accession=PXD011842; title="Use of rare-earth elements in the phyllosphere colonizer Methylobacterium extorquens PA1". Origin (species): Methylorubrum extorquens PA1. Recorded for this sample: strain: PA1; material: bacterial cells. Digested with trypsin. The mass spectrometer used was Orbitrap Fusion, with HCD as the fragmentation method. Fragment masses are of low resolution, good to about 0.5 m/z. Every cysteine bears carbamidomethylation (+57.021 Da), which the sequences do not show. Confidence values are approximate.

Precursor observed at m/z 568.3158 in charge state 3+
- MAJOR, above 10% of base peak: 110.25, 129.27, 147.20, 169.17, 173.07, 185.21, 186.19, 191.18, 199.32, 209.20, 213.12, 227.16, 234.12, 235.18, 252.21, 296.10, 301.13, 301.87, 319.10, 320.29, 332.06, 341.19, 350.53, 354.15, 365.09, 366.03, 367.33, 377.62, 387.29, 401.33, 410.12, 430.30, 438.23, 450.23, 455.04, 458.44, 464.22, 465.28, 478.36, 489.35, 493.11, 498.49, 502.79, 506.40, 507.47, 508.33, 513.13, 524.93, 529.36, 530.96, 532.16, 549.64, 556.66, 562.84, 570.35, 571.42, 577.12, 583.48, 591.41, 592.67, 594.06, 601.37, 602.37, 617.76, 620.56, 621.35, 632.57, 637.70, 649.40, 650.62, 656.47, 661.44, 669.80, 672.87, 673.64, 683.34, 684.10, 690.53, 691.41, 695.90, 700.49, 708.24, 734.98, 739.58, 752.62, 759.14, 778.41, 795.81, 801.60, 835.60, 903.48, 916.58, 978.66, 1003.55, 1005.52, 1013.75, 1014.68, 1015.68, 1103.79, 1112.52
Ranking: {"LLNHIVPDTVHVMSK": 0.99}
PTMs: none
Chemical formula: C76H127N21O21S
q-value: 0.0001
Residues the ladder does not order: none
Peak labels:
507.47  y9++
365.09  y3
401.33  y7++
601.37  y5
690.53  b6
478.36  b4
700.49  y6
464.22  y4
199.32  a2
147.20  y1
591.41  b5
341.19  b3
1003.55  b9
620.56  b11++
110.25  imm H
234.12  y2
602.37  y5 isotope
209.20  b2-H2O
227.16  b2
916.58  y8
465.28  y4 isotope
366.03  y3 isotope